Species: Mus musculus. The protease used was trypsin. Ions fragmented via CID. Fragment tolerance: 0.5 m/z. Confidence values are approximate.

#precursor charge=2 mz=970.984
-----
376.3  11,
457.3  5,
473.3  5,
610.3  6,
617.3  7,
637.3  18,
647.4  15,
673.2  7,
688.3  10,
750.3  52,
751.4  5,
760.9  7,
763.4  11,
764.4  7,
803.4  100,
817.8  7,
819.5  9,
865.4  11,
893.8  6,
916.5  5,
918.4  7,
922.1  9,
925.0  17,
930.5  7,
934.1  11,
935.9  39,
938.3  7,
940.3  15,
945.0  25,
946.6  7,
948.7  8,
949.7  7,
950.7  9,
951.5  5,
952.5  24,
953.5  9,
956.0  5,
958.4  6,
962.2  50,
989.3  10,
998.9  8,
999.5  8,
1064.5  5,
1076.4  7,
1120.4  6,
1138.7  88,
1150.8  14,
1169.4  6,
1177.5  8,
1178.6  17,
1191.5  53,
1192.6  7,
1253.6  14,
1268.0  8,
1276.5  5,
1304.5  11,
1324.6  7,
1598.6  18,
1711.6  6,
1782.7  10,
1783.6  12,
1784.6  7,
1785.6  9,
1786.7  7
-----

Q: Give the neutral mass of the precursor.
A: That works out to 1939.953 Da: (m/z − 1.00728) × 2.

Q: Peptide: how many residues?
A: Peptide length = 12 residues.

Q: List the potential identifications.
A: [+229.1629]-INC[+57.0215]ADWSDIC[+57.0215]TK[+229.1629]
Confidence in the match: firm, 99%

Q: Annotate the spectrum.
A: 376.3: y1, 637.3: y3, 750.3: y4, 865.4: y5, 952.5: y6, 1138.7: y7, 1253.6: y8, 1324.6: y9, 1598.6: y11, 457.3: b2, 617.3: b3, 688.3: b4, 803.4: b5, 989.3: b6, 1076.4: b7, 1191.5: b8, 1304.5: b9, 1276.5: a9, 962.2: precursor-H2O²⁺, 751.4: y4 13C, 953.5: y6 13C, 1192.6: b8 13C

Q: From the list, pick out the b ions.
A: b2, b3, b4, b5, b6, b7, b8 and b9.

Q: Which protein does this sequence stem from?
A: Thioredoxin domain-containing protein 16 (Txndc16, Q7TN22), residues 448 to 459.